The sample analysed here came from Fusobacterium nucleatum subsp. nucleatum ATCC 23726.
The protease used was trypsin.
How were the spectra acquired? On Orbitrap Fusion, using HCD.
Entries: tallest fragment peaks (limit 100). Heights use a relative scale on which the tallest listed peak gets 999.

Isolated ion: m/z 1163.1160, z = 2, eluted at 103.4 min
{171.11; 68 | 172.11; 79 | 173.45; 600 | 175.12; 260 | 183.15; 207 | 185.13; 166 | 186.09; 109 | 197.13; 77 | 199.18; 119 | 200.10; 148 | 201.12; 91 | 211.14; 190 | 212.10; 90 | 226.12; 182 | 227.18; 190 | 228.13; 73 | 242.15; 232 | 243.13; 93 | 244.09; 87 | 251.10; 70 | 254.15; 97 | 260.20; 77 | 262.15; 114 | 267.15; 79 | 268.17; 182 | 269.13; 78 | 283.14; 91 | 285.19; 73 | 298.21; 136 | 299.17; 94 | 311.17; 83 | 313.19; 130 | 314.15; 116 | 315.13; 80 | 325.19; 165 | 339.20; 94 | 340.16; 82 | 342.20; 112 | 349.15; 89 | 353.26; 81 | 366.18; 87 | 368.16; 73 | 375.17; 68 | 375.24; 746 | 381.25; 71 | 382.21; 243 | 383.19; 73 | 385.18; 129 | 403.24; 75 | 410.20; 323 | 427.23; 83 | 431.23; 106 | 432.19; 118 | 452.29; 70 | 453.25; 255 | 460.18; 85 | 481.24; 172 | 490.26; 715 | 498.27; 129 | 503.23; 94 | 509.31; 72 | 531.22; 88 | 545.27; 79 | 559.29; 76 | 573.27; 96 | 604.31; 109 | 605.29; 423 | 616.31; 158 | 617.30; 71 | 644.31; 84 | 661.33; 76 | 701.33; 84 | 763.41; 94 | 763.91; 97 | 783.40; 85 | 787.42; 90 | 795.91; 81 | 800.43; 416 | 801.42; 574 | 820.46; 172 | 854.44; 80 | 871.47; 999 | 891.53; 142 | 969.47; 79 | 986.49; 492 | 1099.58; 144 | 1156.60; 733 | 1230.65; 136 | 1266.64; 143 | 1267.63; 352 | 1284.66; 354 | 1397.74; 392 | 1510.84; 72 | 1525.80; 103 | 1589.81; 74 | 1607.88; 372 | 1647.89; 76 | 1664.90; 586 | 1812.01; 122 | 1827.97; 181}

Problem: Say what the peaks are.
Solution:
- y1 +R, 175.12
- y2 +S, 262.15
- y3 +L, 375.24
- y4 +D, 490.26
- y5 +N, 604.31
- y7 +PV, 800.43
- y8 +A, 871.47
- y9 +N[+0.9840], 986.49
- y10 +L, 1099.58
- y11 +G, 1156.60
- y12 +Q, 1284.66
- y13 +I, 1397.74
- y14 +I, 1510.84
- y15 +P, 1607.88
- y16 +G, 1664.90
- y17 +Y, 1827.97
- b2 +LA, 185.13
- b3 +G, 242.15
- b4 +A, 313.19
- b5 +N, 427.23
- b6 +A, 498.27
- b7 +Y, 661.33
- b16, 1525.80
- y7-17, 783.40
- y8-17, 854.44
- y9-17, 969.47
- y12-18, 1266.64
- y12-17, 1267.63
- y16-17, 1647.89
- b5-17, 410.20
- b6-17, 481.24
- b7-17, 644.31
- b8-17, 701.33
- a4, 285.19
- int GL, 171.11
- int PI-28, 183.15
- int AN, 186.09
- int PV, 197.13
- int II-28, 199.18
- int AGA, 200.10
- int LS, 201.12
- int PI, 211.14
- int II, 227.18
- int GPI, 268.17
- int IQG, 299.17
- int PVN, 311.17
- int AGAN, 314.15
- int NAY, 349.15
- int GPII, 381.25
- int APVN, 382.21
- int N[+0.9840]APV, 383.19
- int YGPI, 431.23
- int PIIQ, 452.29
- int PIIQG, 509.31

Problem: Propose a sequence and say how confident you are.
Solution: LAGANAYGPIIQGLN[+0.9840]APVNDLSR
How sure: confident, 99%

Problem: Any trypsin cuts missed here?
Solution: Missed cleavages: none.

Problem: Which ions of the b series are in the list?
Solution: b2, b3, b4, b5, b6, b7 and b16.

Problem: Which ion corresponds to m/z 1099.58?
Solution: Ion: y10. m/z: 1099.58. Corresponds to the last 10 residues (LNAPVNDLSR), charge 1+.

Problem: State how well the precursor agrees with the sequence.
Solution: The computed m/z is 1163.1135; the error is therefore +2.1 ppm.